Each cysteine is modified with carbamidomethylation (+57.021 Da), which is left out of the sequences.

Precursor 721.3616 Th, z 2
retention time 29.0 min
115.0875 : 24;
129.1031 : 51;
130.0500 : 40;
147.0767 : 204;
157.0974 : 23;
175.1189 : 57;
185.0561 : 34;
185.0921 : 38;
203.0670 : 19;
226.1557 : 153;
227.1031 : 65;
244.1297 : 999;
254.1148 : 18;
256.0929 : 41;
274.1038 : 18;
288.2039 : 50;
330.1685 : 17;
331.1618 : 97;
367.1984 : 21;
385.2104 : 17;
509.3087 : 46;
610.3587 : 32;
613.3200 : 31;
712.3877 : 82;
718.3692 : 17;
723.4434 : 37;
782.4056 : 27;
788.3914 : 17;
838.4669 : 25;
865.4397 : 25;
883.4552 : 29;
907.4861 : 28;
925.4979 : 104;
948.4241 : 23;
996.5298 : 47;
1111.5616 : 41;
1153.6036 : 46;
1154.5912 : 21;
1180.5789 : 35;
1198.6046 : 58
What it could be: {"DSAPKPSVTIDSPQ": "99%"}
PTMs: none
Formula: C61H100N16O24
Error: -0.7 ppm
Share of listed intensity explained: 78%
Protein match: Eukaryotic translation initiation factor 4E type 3 (FUG_LOCUS122233, A0A2H3HRQ1)
Position in protein: 243-256
Order taken from the database: D1-S2, P4-V8
Marked peaks:
115.0875 : 24 "none";
129.1031 : 51 "none";
130.0500 : 40 "y1-NH3";
147.0767 : 204 "y1";
157.0974 : 23 "int PS-CO";
175.1189 : 57 "none";
185.0561 : 34 "b2-H2O";
185.0921 : 38 "int PS";
203.0670 : 19 "b2";
226.1557 : 153 "int PK";
227.1031 : 65 "y2-NH3";
244.1297 : 999 "y2";
254.1148 : 18 "none";
256.0929 : 41 "b3-H2O";
274.1038 : 18 "b3";
288.2039 : 50 "none";
330.1685 : 17 "int TID";
331.1618 : 97 "y3";
367.1984 : 21 "none";
385.2104 : 17 "int PSVT";
509.3087 : 46 "int PKPSV";
610.3587 : 32 "int PKPSVT";
613.3200 : 31 "int PSVTID";
712.3877 : 82 "none";
718.3692 : 17 "none";
723.4434 : 37 "none";
782.4056 : 27 "b8";
788.3914 : 17 "none";
838.4669 : 25 "none";
865.4397 : 25 "b9-H2O";
883.4552 : 29 "b9";
907.4861 : 28 "none";
925.4979 : 104 "none";
948.4241 : 23 "none";
996.5298 : 47 "b10";
1111.5616 : 41 "b11";
1153.6036 : 46 "none";
1154.5912 : 21 "none";
1180.5789 : 35 "b12-H2O";
1198.6046 : 58 "b12"

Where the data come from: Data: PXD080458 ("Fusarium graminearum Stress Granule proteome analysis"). The sample analysed here came from Fusarium graminearum. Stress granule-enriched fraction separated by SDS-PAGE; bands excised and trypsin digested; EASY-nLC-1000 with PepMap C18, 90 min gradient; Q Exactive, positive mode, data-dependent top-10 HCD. Sample conditions: extract: stress granule-enriched fraction. The proteins underwent trypsin digestion. Analysis was carried out on Q Exactive.